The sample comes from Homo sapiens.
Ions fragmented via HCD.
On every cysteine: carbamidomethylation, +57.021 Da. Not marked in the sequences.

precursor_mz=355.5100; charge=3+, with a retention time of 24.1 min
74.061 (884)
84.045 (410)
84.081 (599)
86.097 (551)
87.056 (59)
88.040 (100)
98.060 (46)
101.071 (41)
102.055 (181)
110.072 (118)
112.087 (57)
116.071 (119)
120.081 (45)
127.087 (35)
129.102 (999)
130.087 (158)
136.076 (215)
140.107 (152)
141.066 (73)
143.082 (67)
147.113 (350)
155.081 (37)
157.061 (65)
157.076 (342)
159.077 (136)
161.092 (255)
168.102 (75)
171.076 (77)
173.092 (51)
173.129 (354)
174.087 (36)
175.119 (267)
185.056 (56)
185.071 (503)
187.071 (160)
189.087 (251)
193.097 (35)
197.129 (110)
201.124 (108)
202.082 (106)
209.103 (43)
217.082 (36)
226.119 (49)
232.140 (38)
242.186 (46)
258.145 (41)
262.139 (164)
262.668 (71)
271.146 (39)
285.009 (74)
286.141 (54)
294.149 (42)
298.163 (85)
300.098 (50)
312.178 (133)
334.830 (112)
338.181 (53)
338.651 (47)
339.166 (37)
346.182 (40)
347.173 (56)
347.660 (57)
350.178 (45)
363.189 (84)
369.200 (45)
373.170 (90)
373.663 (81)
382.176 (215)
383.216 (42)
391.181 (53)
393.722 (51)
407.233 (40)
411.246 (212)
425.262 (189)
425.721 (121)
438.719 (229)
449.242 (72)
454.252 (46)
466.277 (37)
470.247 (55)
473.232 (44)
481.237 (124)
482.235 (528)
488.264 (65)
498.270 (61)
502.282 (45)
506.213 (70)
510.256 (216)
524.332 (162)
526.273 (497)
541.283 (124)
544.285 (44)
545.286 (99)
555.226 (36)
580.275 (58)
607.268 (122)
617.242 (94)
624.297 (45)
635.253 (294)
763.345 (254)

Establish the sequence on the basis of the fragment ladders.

The precursor ion at m/z 355.5100 carries charge 3+, so its neutral mass is 1063.508 Da.

Start at 19.018 (water plus a proton) and follow the y series from the C-terminus:
y1 147.113: +128.095 = K
y2 262.139: +115.026 = D
y3 391.181: +129.042 = E
y4 506.213: +115.032 = D
y5 635.253: +129.040 = E
y6 763.345: +128.092 = K
From the end of the y ladder to the whole peptide (MH+): 301.17 = unidentified residues

That gives <gap 301.17>KEDEDK; these steps do not settle the rest.

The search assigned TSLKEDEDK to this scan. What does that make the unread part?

The gap of 301.17 is TSL, calculated 301.164.
The whole peptide comes to 1063.503 Da, against 1063.508 measured.

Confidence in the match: 0.99
Interpreted peaks:
ion	m/z
y1-H2O	129.102
y1 2+	74.061
imm. K-NH3	84.081
imm. L/I	86.097
y8 2+	482.235
imm. E-H2O	84.045
y1	147.113
y5	635.253
a2	161.092
y6	763.345
b2	189.087
y7 2+	438.719
y6 2+	382.176
imm. E	102.055
y2	262.139
y1-NH3	130.087
imm. D	88.040
y5-H2O	617.242
y3-H2O	373.170
y6-NH3 2+	373.663
b2-H2O	171.076
y4	506.213
y3	391.181
y8-H2O 2+	473.232